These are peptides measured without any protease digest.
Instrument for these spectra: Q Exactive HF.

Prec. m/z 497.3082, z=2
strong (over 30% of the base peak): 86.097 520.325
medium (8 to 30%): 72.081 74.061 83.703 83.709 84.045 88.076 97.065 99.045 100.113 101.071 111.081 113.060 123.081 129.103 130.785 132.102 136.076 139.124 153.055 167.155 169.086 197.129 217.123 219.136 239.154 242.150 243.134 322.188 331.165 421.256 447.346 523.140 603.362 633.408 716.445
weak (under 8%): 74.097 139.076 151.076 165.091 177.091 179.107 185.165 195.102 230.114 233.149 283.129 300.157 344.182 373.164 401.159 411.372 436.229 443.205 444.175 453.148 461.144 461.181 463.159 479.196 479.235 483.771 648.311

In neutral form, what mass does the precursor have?
Computed: 992.602 Da. Method: (m/z − 1.00728) × 2.

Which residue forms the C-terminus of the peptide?
Leucine or isoleucine, symbol L/I.

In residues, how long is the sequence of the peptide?
A total of 9 residues.

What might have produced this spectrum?
LAHVVITQL, probability 99%

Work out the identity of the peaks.
72.08 (imm. V), 74.06 (imm. T), 84.05 (imm. Q-17), 86.10 (imm. L/I), 101.07 (imm. Q), 132.10 (y1), 242.15 (y2-18), 243.13 (y2-17), 322.19 (b3), 344.18 (y3-17), 421.26 (b4), 520.33 (b5), 633.41 (b6), 716.45 (b7-18)